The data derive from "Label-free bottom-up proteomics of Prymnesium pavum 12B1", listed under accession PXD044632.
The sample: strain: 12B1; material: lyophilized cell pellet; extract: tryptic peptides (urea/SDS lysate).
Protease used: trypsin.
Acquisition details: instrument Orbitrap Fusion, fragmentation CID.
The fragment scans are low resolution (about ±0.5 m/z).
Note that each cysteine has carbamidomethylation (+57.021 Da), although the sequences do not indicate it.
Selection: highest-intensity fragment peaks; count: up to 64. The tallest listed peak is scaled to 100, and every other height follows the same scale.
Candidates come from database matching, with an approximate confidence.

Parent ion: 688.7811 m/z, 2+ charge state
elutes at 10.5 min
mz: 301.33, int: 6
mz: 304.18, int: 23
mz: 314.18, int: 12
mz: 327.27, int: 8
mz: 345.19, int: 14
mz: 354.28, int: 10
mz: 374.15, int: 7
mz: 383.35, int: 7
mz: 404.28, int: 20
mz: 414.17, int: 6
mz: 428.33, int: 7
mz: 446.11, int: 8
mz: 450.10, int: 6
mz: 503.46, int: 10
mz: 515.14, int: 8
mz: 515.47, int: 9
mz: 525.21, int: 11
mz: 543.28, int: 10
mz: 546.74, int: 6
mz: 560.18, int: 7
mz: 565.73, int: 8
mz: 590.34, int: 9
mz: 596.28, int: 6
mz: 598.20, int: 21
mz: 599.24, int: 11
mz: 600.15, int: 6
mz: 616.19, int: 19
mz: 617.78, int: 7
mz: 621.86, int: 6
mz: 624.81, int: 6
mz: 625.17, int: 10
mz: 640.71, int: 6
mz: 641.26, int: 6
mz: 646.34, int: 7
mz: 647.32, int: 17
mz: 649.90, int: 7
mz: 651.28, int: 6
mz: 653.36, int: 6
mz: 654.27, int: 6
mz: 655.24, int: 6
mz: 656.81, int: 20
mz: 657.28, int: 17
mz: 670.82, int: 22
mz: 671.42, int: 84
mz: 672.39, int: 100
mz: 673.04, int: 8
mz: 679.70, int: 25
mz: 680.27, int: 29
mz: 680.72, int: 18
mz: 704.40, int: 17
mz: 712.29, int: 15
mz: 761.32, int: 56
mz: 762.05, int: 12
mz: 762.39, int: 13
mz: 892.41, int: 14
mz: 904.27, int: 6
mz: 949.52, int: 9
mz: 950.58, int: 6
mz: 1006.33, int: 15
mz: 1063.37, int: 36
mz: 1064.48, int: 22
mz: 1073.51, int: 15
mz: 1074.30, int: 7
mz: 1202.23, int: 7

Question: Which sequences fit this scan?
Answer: AGGQGGGMGGGGNDER, near certain, 99%

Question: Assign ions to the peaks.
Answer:
761.32	y8
1063.37	y12
679.70	precursor-H2O++
304.18	y2
1064.48	y12 iso1
598.20	b8-H2O
616.19	b8
647.32	y6
704.40	y7
1006.33	y11
1073.51	b14
712.29	b10-H2O
892.41	y9
314.18	b4
354.28	b5-NH3
590.34	y5
949.52	y10
428.33	b6
624.81	y14++
950.58	y10 iso1
655.24	b9-H2O
596.28	y13++
653.36	y15++

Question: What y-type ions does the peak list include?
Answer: y2, y5, y6, y7, y8, y9, y10, y11, y12, y13, y14 and y15.

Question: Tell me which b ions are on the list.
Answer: b4, b6, b8 and b14.